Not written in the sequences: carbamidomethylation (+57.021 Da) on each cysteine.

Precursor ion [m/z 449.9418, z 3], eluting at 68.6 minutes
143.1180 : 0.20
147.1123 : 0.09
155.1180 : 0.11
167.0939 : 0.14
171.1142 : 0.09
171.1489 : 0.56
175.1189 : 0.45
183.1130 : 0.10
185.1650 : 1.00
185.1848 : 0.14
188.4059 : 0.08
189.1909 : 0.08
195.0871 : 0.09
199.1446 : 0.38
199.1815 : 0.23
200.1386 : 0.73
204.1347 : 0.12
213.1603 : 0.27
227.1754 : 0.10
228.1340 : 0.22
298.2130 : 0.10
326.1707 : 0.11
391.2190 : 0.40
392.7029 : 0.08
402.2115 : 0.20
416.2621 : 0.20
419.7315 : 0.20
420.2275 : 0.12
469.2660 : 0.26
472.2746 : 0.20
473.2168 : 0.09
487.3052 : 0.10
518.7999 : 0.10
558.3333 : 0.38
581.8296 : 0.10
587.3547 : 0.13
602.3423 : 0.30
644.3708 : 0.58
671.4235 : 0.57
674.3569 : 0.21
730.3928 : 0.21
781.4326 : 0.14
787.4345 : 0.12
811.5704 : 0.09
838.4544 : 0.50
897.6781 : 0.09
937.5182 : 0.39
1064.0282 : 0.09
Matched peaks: int GH-CO 167.0939 | int VV-CO 171.1489 | y1 175.1189 | a2 185.1650 | int GH 195.0871 | int VV 199.1446 | b2 213.1603 | int VVV 298.2130 | y7²⁺ 391.2190 | y8²⁺ 419.7315 | y9²⁺ 469.2660 | b10-H2O²⁺ 472.2746 | y10²⁺ 518.7999 | y5 587.3547 | y6 644.3708 | y7 781.4326 | y8 838.4544 | y9 937.5182
Possible sequences:
* LVVVVGHGAELVR | firm, 99%
Mods: none; Precursor mass error: +0.1 ppm; Matched intensity: 52%; Precursor neutral mass: 1346.804 Da

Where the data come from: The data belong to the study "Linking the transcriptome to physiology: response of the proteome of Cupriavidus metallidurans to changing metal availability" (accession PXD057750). The sample material stems from Cupriavidus metallidurans CH34. Experimental condition: medium: Tris-buffered mineral salt medium with sodium gluconate. Proteins were proteolysed with trypsin. The instrument was Orbitrap Exploris 480, and the fragmentation method was HCD.